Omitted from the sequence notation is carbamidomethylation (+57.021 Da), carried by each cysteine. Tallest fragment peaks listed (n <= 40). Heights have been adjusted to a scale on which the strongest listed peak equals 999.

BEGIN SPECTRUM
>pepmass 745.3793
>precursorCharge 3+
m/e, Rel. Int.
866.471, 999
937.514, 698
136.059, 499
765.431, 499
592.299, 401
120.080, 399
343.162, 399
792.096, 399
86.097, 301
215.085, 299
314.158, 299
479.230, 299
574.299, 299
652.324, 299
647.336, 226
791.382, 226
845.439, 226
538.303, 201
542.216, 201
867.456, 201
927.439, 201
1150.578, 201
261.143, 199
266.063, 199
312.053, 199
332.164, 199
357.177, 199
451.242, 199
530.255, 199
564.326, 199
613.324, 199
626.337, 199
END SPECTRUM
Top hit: MTVFITDLNDFATINEVYK (90%)
Mods: none; Formula: C102H156N22O32S; Theoretical neutral mass: 2233.0977 Da; Mass error: +8.2 ppm; Backbone bonds with an ion: 5 of 18; Organism: Escherichia coli; Observed mass: 2233.116 Da; Residues whose order the peaks leave open: M1-V3, I5-F11, T13-I14, N15-K19
Matched peaks: y5+ 652.324 | y7+ 866.471 | y8+ 937.514 | b3+ 332.164 | b4+ 479.230 | b2-H2O+ 215.085 | b3-H2O+ 314.158 | b5-H2O+ 574.299 | DLN internal 343.162 | INE internal 357.177 | L/I immonium 86.097 | F immonium 120.080

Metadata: Source organism: Escherichia coli. The sample: extract: phosphopeptide enrichment. Digestion protease: trypsin. Instrument | TripleTOF 5600.